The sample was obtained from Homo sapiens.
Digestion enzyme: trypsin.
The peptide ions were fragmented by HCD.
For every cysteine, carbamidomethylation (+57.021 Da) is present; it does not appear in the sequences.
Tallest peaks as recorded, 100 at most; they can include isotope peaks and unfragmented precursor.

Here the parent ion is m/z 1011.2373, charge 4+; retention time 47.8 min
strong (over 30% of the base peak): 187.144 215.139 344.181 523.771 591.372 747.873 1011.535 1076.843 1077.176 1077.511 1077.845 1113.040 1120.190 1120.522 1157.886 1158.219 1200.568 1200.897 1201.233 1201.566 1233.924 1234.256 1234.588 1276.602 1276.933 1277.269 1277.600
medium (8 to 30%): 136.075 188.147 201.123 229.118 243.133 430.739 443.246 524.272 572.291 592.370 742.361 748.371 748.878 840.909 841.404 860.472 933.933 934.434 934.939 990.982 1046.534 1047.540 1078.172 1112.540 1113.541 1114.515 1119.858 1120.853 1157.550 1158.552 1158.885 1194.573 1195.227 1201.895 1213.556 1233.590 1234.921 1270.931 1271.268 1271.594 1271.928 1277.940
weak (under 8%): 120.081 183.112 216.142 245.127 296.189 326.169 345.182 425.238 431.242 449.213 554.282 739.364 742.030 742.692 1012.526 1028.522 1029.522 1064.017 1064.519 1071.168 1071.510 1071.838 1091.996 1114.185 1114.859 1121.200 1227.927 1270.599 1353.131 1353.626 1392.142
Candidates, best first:
- TLEVEIEPGVRDGMEYPFIGEGEPHVDGEPGDLRFR	0.99
Modifications: none; Molecular formula: C178H269N47O59S; Theoretical neutral mass: 4040.9214 Da; Bond coverage: 14 of 35; Protein's organism: Homo sapiens; Measured neutral mass: 4040.920 Da; Order taken from the database: T1-L2, P8-Y16, F18-I19, G20-E21, G22-E23, P24-D27, G28-E29, P30-D32, L33-R36
Fragment annotation: 120.081 [imm(F)] | 136.075 [imm(Y)] | 187.144 [a2] | 188.147 [a2 13C] | 201.123 [EV-CO internal] | 215.139 [b2] | 216.142 [b2 13C] | 229.118 [EV internal] | 243.133 [LE internal] | 245.127 [PF internal] | 296.189 [y4(2+)] | 326.169 [b3-H2O] | 344.181 [b3] | 345.182 [b3 13C] | 425.238 [b4-H2O] | 430.739 [y7(2+)] | 431.242 [y7(2+) 13C] | 443.246 [b4] | 449.213 [PHVD internal] | 523.771 [y9(2+)] | 524.272 [y9(2+) 13C] | 554.282 [b5-H2O] | 572.291 [b5] | 591.372 [y4] | 592.370 [y4 13C] | 739.364 [y13-NH3(2+)] | 742.030 [y20(3+)] | 742.361 [y20(3+) 13C] | 742.692 [y20(3+) 13C2] | 747.873 [y13(2+)] | 748.371 [y13(2+) 13C] | 748.878 [y13(2+) 13C2] | 840.909 [y15(2+)] | 841.404 [y15(2+) 13C] | 860.472 [y7] | 933.933 [y17(2+)] | 934.434 [y17(2+) 13C] | 934.939 [y17(2+) 13C2] | 1028.522 [y9-H2O] | 1029.522 [y9-H2O 13C] | 1046.534 [y9] | 1047.540 [y9 13C] | 1064.017 [y19(2+)] | 1064.519 [y19(2+) 13C] | 1076.843 [y29(3+)] | 1077.176 [y29(3+) 13C] | 1077.511 [y29(3+) 13C2] | 1077.845 [y29(3+) 13C3] | 1112.540 [y20(2+)] | 1113.040 [y20(2+) 13C] | 1113.541 [y20(2+) 13C2] | 1119.858 [y30(3+)] | 1120.190 [y30(3+) 13C] | 1120.522 [y30(3+) 13C2] | 1120.853 [y30(3+) 13C3] | 1157.550 [y31(3+)] | 1157.886 [y31(3+) 13C] | 1158.219 [y31(3+) 13C2] | 1158.552 [y31(3+) 13C3] | 1200.568 [y32(3+)] | 1200.897 [y32(3+) 13C] | 1201.233 [y32(3+) 13C2] | 1201.566 [y32(3+) 13C3] | 1233.590 [y33(3+)] | 1233.924 [y33(3+) 13C] | 1234.256 [y33(3+) 13C2] | 1234.588 [y33(3+) 13C3] | 1276.602 [y34(3+)] | 1276.933 [y34(3+) 13C] | 1277.269 [y34(3+) 13C2] | 1277.600 [y34(3+) 13C3]